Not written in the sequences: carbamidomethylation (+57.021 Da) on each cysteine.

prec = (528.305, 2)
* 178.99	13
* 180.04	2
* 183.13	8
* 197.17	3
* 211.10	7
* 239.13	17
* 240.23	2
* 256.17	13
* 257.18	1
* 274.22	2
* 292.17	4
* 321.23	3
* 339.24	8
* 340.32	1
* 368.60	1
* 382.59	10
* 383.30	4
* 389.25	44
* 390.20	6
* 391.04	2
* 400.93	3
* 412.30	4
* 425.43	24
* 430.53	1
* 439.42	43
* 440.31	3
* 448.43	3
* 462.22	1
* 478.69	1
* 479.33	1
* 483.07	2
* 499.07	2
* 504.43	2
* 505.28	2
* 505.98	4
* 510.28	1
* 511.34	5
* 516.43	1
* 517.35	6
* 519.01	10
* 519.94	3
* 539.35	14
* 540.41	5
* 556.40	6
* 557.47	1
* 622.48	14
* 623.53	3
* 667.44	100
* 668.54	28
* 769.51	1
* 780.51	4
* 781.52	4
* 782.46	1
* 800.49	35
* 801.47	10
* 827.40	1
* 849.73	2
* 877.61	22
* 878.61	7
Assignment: VRPSVKPIC (confidence 0.99)
PTMs: only the fixed ones; Monoisotopic mass: 1054.5957 Da; Intensity explained: 72%; Bond coverage: 6 of 8; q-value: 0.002; From protein: Large ribosomal subunit protein bL36 (rpmJ, A6QJ69); Stretches of unproven order: V1-R2, P3-S4
Peak assignments: 667.44 (b6), 389.25 (y3), 439.42 (b8^2+), 800.49 (y7), 668.54 (b6 13C), 877.61 (b8), 239.13 (b2-NH3), 539.35 (b5), 256.17 (b2), 178.99 (y1), 801.47 (y7 13C), 878.61 (b8 13C), 517.35 (y4), 390.20 (y3 13C), 511.34 (a5), 540.41 (b5 13C), 412.30 (a4), 292.17 (y2), 400.93 (y7^2+), 440.31 (b4)

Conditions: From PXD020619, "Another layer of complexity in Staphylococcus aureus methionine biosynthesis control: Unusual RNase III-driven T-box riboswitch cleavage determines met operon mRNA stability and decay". Organism: Staphylococcus aureus subsp. aureus str. Newman. Experimental condition: strain: Newman; material: cells; medium: chemically defined medium without methionine; treatment: methionine addition after methionine deprivation; dose: 10 mM methionine; time: 240 min after methionine addition; method: Orbitrap Elite, label-free. Protease: trypsin. Peptides were fragmented with CID. Fragments were measured at unit resolution, so match them within 0.5 m/z.